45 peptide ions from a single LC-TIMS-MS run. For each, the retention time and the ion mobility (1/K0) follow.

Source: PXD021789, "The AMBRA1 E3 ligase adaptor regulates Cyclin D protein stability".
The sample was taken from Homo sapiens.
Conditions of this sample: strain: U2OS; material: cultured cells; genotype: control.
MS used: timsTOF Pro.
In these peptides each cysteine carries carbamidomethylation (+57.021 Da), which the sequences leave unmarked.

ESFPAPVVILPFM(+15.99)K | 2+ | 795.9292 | 31.7 min | 1.058
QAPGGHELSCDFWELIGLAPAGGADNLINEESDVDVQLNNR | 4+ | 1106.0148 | 37.7 min | 1.027
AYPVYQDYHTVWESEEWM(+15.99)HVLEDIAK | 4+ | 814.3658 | 33.9 min | 0.972
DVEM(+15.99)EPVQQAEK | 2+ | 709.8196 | 7.6 min | 0.965
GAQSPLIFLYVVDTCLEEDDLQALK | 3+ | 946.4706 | 44.3 min | 1.128
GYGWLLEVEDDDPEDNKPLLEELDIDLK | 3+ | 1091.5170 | 37.3 min | 1.107
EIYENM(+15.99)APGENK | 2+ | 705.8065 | 7.5 min | 0.973
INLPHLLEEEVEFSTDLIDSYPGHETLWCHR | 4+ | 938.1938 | 39.7 min | 1.080
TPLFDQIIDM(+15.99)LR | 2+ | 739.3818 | 34.4 min | 1.045
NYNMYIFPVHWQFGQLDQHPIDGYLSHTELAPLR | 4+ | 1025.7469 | 34.3 min | 1.175
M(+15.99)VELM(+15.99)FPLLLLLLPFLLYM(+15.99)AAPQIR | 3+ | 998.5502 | 47.3 min | 1.260
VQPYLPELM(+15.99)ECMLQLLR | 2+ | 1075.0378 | 38.6 min | 1.235
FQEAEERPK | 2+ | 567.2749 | 1.7 min | 0.884
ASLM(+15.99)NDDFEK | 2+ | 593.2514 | 9.4 min | 0.917
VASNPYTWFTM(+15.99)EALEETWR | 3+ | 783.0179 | 35.4 min | 0.992
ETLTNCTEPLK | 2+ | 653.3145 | 11.3 min | 0.962
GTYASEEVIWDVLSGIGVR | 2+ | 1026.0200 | 40.1 min | 1.198
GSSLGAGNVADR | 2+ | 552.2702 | 6.6 min | 0.870
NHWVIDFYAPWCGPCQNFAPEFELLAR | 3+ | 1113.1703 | 38.9 min | 1.094
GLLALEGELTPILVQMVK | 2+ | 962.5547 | 41.2 min | 1.178
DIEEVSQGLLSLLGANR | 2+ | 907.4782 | 38.3 min | 1.110
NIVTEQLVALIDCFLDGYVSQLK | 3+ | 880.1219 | 47.2 min | 1.109
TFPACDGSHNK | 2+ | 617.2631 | 1.6 min | 0.917
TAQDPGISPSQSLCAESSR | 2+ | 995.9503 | 13.9 min | 1.184
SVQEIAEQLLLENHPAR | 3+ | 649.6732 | 27.8 min | 0.895
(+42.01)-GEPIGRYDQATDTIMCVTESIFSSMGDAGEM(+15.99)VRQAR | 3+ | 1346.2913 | 26.1 min | 1.221
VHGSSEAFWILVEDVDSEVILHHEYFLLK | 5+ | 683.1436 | 40.6 min | 0.937
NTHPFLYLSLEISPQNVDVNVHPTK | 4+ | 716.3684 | 28.2 min | 0.956
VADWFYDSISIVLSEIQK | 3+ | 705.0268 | 45.3 min | 0.952
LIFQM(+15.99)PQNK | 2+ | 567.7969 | 13.6 min | 0.890
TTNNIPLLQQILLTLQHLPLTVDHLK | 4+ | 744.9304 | 46.7 min | 0.978
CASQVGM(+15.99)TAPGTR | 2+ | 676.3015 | 4.6 min | 0.938
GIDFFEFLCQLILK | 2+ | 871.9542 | 47.0 min | 1.133
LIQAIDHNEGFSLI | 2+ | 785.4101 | 26.8 min | 1.056
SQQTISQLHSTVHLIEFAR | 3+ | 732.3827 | 21.9 min | 0.962
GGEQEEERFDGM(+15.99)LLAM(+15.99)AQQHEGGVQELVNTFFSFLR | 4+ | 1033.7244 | 43.7 min | 1.019
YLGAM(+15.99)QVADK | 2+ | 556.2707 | 8.6 min | 0.881
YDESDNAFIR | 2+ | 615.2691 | 13.6 min | 0.921
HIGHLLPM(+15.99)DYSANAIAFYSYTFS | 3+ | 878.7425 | 30.6 min | 0.987
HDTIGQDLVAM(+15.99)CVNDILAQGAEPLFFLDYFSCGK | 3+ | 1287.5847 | 46.0 min | 1.190
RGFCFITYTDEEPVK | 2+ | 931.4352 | 21.4 min | 1.132
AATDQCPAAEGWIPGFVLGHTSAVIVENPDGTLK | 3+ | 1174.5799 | 33.8 min | 1.145
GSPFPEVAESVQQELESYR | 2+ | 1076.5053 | 31.5 min | 1.210
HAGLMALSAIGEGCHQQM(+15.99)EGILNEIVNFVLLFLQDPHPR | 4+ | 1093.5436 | 47.0 min | 1.263
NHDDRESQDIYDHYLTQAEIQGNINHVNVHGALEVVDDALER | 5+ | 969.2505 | 30.0 min | 1.060